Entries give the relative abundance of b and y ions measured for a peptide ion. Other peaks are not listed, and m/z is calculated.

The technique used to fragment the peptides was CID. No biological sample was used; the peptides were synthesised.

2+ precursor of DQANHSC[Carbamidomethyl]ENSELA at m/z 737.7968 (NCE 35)
```
[244.093,8] [b2]
[315.130,3] [b3]
[332.182,8] [y3]
[419.214,11] [y4]
[429.173,3] [b4]
[471.672,2] [b8²⁺]
[528.694,14] [b9²⁺]
[533.257,12] [y5]
[566.232,9] [b5]
[572.210,29] [b10²⁺]
[616.254,4] [y11²⁺]
[636.731,404] [b11²⁺]
[653.264,13] [b6]
[662.299,22] [y6]
[693.273,999] [b12²⁺]
[813.294,26] [b7]
[822.330,6] [y7]
[909.362,7] [y8]
[942.337,54] [b8]
[1046.421,5] [y9]
[1056.380,73] [b9]
[1143.412,42] [b10]
[1160.464,5] [y10]
[1231.501,7] [y11]
[1272.455,144] [b11]
[1385.539,1] [b12]
```

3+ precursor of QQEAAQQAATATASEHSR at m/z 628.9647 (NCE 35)
```
[200.109,8] [y3²⁺]
[257.124,27] [b2]
[262.151,30] [y2]
[308.146,13] [y5²⁺]
[343.664,23] [y6²⁺]
[386.167,14] [b3]
[394.188,48] [y7²⁺]
[399.210,56] [y3]
[429.707,46] [y8²⁺]
[457.204,8] [b4]
[480.231,45] [y9²⁺]
[515.749,74] [y10²⁺]
[528.241,76] [b5]
[528.253,76] [y4]
[551.268,180] [y11²⁺]
[615.284,515] [y5]
[615.297,515] [y12²⁺]
[656.300,7] [b6]
[679.326,747] [y13²⁺]
[686.322,92] [y6]
[714.845,999] [y14²⁺]
[750.363,629] [y15²⁺]
[784.358,18] [b7]
[787.369,154] [y7]
[812.372,22] [b16²⁺]
[814.885,466] [y16²⁺]
[855.396,14] [b8]
[858.406,83] [y8]
[878.914,9] [y17²⁺]
[926.433,2] [b9]
[959.454,71] [y9]
[1027.480,1] [b10]
[1030.491,28] [y10]
[1098.517,5] [b11]
[1101.528,11] [y11]
```

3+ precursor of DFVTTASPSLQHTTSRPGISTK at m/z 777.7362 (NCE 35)
```
[253.153,1] [y5²⁺]
[263.103,46] [b2]
[335.193,4] [y3]
[362.171,53] [b3]
[423.246,2] [y8²⁺]
[448.277,5] [y4]
[463.219,39] [b4]
[505.298,4] [y5]
[524.293,3] [y10²⁺]
[564.266,33] [b5]
[592.823,6] [y11²⁺]
[602.351,14] [y6]
[635.304,43] [b6]
[642.815,49] [b12²⁺]
[693.338,8] [b13²⁺]
[713.394,36] [y13²⁺]
[722.336,40] [b7]
[756.910,40] [y14²⁺]
[758.452,22] [y7]
[787.378,4] [b15²⁺]
[805.436,460] [y15²⁺]
[819.388,3] [b8]
[845.484,3] [y8]
[848.952,729] [y16²⁺]
[865.429,7] [b16²⁺]
[884.471,580] [y17²⁺]
[906.420,6] [b9]
[934.995,538] [y18²⁺]
[942.466,1] [b18²⁺]
[946.532,4] [y9]
[985.519,999] [y19²⁺]
[999.008,4] [b19²⁺]
[1019.504,2] [b10]
[1035.053,220] [y20²⁺]
[1042.524,6] [b20²⁺]
[1047.579,2] [y10]
[1093.048,12] [b21²⁺]
[1108.587,5] [y21²⁺]
[1147.563,3] [b11]
[1184.638,2] [y11]
[1284.622,1] [b12]
[1425.781,1] [y13]
[1696.898,1] [y16]
```

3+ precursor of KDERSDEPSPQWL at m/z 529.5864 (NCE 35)
```
[187.090,8] [b3²⁺]
[244.129,1] [b2]
[318.181,148] [y2]
[366.170,4] [b6²⁺]
[373.172,1] [b3]
[430.691,11] [b7²⁺]
[446.240,3] [y3]
[479.217,7] [b8²⁺]
[522.733,49] [b9²⁺]
[543.293,19] [y4]
[571.260,10] [b10²⁺]
[607.794,1] [y10²⁺]
[616.305,1] [b5]
[630.325,1] [y5]
[635.289,999] [b11²⁺]
[672.315,13] [y11²⁺]
[727.377,13] [y6]
[728.329,819] [b12²⁺]
[731.332,3] [b6]
[856.420,1] [y7]
[860.374,1] [b7]
[1044.459,1] [b9]
[1141.512,1] [b10]
```

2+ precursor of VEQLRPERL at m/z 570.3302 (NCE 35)
```
[229.118,100] [b2]
[257.653,19] [y4²⁺]
[288.203,256] [y2]
[313.685,3] [b5²⁺]
[335.703,35] [y5²⁺]
[357.177,132] [b3]
[362.211,1] [b6²⁺]
[392.245,29] [y6²⁺]
[417.246,25] [y3]
[426.732,17] [b7²⁺]
[456.275,831] [y7²⁺]
[470.261,47] [b4]
[504.783,999] [b8²⁺]
[520.796,38] [y8²⁺]
[626.362,271] [b5]
[670.399,12] [y5]
[723.415,28] [b6]
[783.484,4] [y6]
[852.457,402] [b7]
[911.542,5] [y7]
[1008.559,9] [b8]
[1040.585,3] [y8]
```

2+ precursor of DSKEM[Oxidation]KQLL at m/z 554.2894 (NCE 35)
```
[203.066,30] [b2]
[230.606,1] [b4²⁺]
[245.186,148] [y2]
[251.173,5] [y4²⁺]
[304.123,1] [b5²⁺]
[324.691,3] [y5²⁺]
[331.161,41] [b3]
[368.171,25] [b6²⁺]
[389.212,6] [y6²⁺]
[432.200,124] [b7²⁺]
[460.204,129] [b4]
[488.742,999] [b8²⁺]
[501.340,122] [y4]
[607.239,156] [b5]
[648.375,159] [y5]
[735.334,228] [b6]
[777.417,204] [y6]
[863.393,166] [b7]
[905.512,25] [y7]
[976.477,26] [b8]
[992.544,1] [y8]
```

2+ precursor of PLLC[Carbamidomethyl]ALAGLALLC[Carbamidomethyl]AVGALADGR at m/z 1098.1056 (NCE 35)
```
[324.228,30] [b3]
[347.167,36] [y3]
[418.204,60] [y4]
[484.259,183] [b4]
[531.289,105] [y5]
[551.787,37] [y11²⁺]
[555.296,113] [b5]
[602.326,192] [y6]
[608.329,67] [y12²⁺]
[643.848,70] [y13²⁺]
[659.347,666] [y7]
[668.380,199] [b6]
[700.390,64] [y14²⁺]
[739.417,285] [b7]
[758.416,345] [y8]
[764.419,78] [y16²⁺]
[796.439,384] [b8]
[829.453,359] [y9]
[856.480,70] [y18²⁺]
[909.523,682] [b9]
[936.495,32] [y19²⁺]
[980.560,772] [b10]
[989.483,999] [y10]
[993.037,124] [y20²⁺]
[1049.579,42] [y21²⁺]
[1102.567,62] [y11]
[1206.728,368] [b12]
[1215.651,642] [y12]
[1286.688,746] [y13]
[1366.759,173] [b13]
[1399.773,196] [y14]
[1437.796,230] [b14]
[1456.794,679] [y15]
[1527.831,340] [y16]
[1536.864,337] [b15]
[1593.885,146] [b16]
[1640.915,84] [y17]
[1664.923,207] [b17]
[1711.952,52] [y18]
[1778.007,106] [b18]
[1849.044,86] [b19]
[1871.983,34] [y19]
[1964.071,62] [b20]
[1985.067,7] [y20]
```

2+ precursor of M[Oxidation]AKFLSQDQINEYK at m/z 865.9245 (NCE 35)
```
[310.176,204] [y2]
[347.175,88] [b3]
[411.713,16] [b7²⁺]
[439.219,50] [y3]
[455.219,1] [y7²⁺]
[469.226,19] [b8²⁺]
[494.243,147] [b4]
[519.249,14] [y8²⁺]
[533.255,19] [b9²⁺]
[553.262,259] [y4]
[562.765,15] [y9²⁺]
[607.327,295] [b5]
[646.819,17] [b11²⁺]
[666.346,132] [y5]
[692.841,45] [y11²⁺]
[694.359,98] [b6]
[711.340,172] [b12²⁺]
[756.888,642] [y12²⁺]
[792.407,77] [y13²⁺]
[792.872,77] [b13²⁺]
[794.404,495] [y6]
[822.418,146] [b7]
[909.431,267] [y7]
[937.445,369] [b8]
[1037.490,185] [y8]
[1065.503,68] [b9]
[1124.522,999] [y9]
[1178.587,184] [b10]
[1237.606,593] [y10]
[1292.630,82] [b11]
[1384.674,635] [y11]
[1421.673,228] [b12]
[1512.769,44] [y12]
[1583.806,7] [y13]
[1584.736,63] [b13]
```